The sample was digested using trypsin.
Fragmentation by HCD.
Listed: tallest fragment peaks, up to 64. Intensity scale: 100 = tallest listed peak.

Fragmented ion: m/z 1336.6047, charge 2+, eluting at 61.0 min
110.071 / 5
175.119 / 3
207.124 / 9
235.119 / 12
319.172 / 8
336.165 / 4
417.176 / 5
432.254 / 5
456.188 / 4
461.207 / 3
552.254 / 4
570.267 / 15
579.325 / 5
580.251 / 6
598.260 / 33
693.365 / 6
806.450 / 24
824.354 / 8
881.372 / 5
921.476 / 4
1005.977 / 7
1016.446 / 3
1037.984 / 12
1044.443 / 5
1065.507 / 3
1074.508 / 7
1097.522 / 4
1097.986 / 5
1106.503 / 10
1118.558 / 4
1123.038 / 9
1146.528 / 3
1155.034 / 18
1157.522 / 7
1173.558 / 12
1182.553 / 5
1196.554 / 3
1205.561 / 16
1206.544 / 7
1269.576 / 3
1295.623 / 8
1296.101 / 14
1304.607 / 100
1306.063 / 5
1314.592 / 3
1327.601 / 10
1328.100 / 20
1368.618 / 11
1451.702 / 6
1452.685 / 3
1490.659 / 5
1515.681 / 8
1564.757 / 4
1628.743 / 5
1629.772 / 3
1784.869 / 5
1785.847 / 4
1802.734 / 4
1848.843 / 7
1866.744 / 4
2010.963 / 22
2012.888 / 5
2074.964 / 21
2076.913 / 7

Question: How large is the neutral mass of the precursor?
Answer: By the relation M = (m/z − 1.00728) × 2, M is 2671.195 Da.

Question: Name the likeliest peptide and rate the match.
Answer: FDTPHPEGYLFGENM[+15.9949]DLNFLGSR (prob. 0.99)

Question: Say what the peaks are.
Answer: y1 +R = 175.119; y3 +GS = 319.172; y4 +L = 432.254; y5 +F = 579.325; y6 +N = 693.365; y7 +L = 806.450; y8 +D = 921.476; y10 +NM[+15.9949] = 1182.553; y12 +GE = 1368.618; y13 +F = 1515.681; y16 +GYL = 1848.843; y18 +PE = 2074.964; y18^2 = 1037.984; y19^2 +H = 1106.503; y20^2 +P = 1155.034; y21^2 +T = 1205.561; b4 = 461.207; b5 +H = 598.260; b7 +PE = 824.354; b8 +G = 881.372; b9 +Y = 1044.443; b10 +L = 1157.522; b11 +F = 1304.607; b13 +GE = 1490.659; b16 +NM[+15.9949]D = 1866.744; y10-CH4SO = 1118.558; y18-CH4SO = 2010.963; y18-CH4SO^2 = 1005.977; y19-CH4SO^2 = 1074.508; y19-NH3^2 = 1097.986; y20-CH4SO^2 = 1123.038; y20-NH3^2 = 1146.528; y21-CH4SO^2 = 1173.558; y21-H2O^2 = 1196.554; b5-H2O = 580.251; a5 = 570.267; a9 = 1016.446; prec-H2O^2 = 1327.601; prec-NH3^2 = 1328.100; internal PH-CO = 207.124; internal PH = 235.119; internal TPH = 336.165; imm H = 110.071

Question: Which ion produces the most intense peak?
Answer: m/z 1304.607 is labelled b11, which refers to the first 11 residues (FDTPHPEGYLF), charge 1+.

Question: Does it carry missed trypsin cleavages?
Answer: Missed cleavages: none.

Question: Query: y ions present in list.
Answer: y1, y3, y4, y5, y6, y7, y8, y10, y12, y13, y16, y18, y19, y20 and y21.

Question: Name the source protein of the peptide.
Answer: E3 ubiquitin-protein ligase MGRN1 (MGRN1, O60291), residues 44 to 66.